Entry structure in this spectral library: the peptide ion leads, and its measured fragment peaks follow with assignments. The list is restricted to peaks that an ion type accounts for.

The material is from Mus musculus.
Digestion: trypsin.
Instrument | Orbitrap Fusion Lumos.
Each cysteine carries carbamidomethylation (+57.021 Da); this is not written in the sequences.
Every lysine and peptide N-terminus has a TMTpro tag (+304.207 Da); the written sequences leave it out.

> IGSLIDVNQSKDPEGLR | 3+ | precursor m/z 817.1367
101.072 2 Q immonium
112.088 2 R-NH3 immonium
158.093 3 y1-NH3
175.120 12 y1
227.105 2 PE internal
284.127 3 PEG internal
305.216 12 cleaved tag
328.204 2 y3-NH3
345.227 14 y3
390.307 7 a1
397.212 2 PEGL internal
418.300 13 b1
475.323 5 b2
544.346 2 b3-H2O
553.312 2 y5-H2O
554.295 7 y5-NH3
562.359 8 b3
571.322 100 y5
647.447 4 a4
675.439 8 b4
774.437 3 KDPE internal
788.518 3 b5
903.551 10 b6
940.045 4 b12++
1116.652 2 b8
1546.841 3 y11
1661.861 2 y12
Confidence: 99%

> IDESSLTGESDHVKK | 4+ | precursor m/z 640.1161
102.056 17 E immonium
110.072 58 H immonium
159.078 7 TG internal
173.131 8 SL-CO internal
201.125 8 SL internal
245.078 6 DE internal
305.216 22 cleaved tag
340.126 7 SDH internal
373.923 11 y4+++
390.307 13 a1
418.300 36 b1
442.317 32 y2++
451.322 42 y1
491.852 29 y3++
503.301 15 y8+++
533.327 65 b2
560.381 42 y4++
617.896 12 y5++
634.380 11 a3
661.412 17 y6++
662.371 47 b3
731.393 40 b4-H2O
749.402 46 b4
754.445 48 y8++
804.973 41 y9++
808.445 18 a5
818.423 68 b5-H2O
836.434 100 b5
883.625 10 y2
921.528 7 a6
948.531 7 y12++
949.523 17 b6
1050.568 8 b7
Confidence: 99%

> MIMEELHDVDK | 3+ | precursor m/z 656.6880
102.056 16 E immonium
104.054 5 M immonium
110.072 100 H immonium
251.151 5 LH internal
253.095 17 HD internal
305.215 12 cleaved tag
436.257 28 b1
451.324 29 y1
459.253 10 y5++
549.341 27 b2
566.347 18 y2
652.315 6 b8++
665.416 19 y3
680.381 24 b3
780.451 25 y4
809.428 24 b4
917.509 8 y5
938.467 47 b5
1051.559 13 b6
Confidence: 99%

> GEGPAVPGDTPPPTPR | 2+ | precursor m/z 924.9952
272.171 11 y2
362.234 10 b1
463.283 9 a2
491.282 17 b2
548.299 18 b3
550.300 13 y5-NH3
567.332 11 y5
647.354 13 y6-NH3
664.380 48 y6
688.397 20 a5
716.393 56 b5
765.428 100 y7
787.465 19 a6
815.464 52 b6
1034.530 57 y10
1084.571 10 b9
1301.685 7 y13
1358.719 20 y14
Confidence: 99%

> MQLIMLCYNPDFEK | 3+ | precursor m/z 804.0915
104.053 17 M immonium
120.081 7 F immonium
136.076 32 Y immonium
185.093 7 PD-CO internal
212.104 2 NP internal
213.088 19 PD internal
217.138 5 IM-CO internal
245.133 4 IM internal
274.123 5 LC internal
278.113 3 YN internal
296.108 11 CY-CO internal
305.216 9 cleaved tag
324.104 3 CY internal
360.156 4 PDF internal
405.164 2 MLC internal
408.262 2 a1
436.257 16 b1
438.146 5 CYN internal
451.323 30 y1
470.262 6 y5++
489.197 2 PDFE internal
536.322 3 a2
562.354 5 y2-H2O
564.316 47 b2
580.366 21 y2
649.407 12 a3
677.401 100 b3
727.434 28 y3
762.492 8 a4
790.485 79 b4
824.446 2 y4-H2O
842.461 14 y4
921.525 48 b5
939.516 32 y5
1006.617 2 a6
1034.609 12 b6
1053.555 3 y6
1194.647 2 b7
Confidence: 99%